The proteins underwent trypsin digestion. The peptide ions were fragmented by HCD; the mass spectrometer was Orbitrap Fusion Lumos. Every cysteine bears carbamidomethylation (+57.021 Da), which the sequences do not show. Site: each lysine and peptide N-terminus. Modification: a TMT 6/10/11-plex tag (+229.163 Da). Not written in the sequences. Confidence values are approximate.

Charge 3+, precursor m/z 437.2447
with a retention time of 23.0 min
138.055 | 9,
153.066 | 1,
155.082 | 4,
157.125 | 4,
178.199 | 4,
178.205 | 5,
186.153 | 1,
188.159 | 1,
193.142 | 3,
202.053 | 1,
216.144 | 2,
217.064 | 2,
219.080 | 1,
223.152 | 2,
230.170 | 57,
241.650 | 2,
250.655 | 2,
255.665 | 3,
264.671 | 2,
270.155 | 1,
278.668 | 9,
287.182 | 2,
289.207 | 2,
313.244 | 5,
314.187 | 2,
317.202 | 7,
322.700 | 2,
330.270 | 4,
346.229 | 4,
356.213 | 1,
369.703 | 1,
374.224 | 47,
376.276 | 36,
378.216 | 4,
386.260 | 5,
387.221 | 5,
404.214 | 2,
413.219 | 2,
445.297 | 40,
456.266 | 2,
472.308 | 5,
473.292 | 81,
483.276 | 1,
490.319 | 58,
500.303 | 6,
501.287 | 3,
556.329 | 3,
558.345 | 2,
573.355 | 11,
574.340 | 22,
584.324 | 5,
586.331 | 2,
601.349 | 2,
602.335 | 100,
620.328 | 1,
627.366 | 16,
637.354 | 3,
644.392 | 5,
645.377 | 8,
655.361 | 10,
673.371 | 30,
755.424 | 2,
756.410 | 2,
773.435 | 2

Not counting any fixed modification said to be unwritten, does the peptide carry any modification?
Yes, modified as follows: oxidation on M6.

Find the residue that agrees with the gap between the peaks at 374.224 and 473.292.
Between the peaks lies a gap of 99.068, matching valine (V), for which the residue mass is 99.068.

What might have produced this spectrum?
SGVEAM[Oxidation]NK, probability 99%

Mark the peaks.
602.335,b4
473.292,b3
490.319,y2
230.170,intact tag
374.224,b2
445.297,a3
376.276,y1
673.371,b5
574.340,a4
573.355,y3-CH4SO
655.361,b5-H2O
645.377,a5
317.202,b1
584.324,b4-H2O
644.392,y4-CH4SO
472.308,y2-H2O
346.229,a2
637.354,y3
289.207,a1
756.410,b6-CH4SO
773.435,y5-CH4SO
356.213,b2-H2O
219.080,int. AM[Oxidation]
620.328,y3-NH3

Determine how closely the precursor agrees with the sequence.
Referenced to the computed m/z of 437.2444, the error is +0.7 ppm.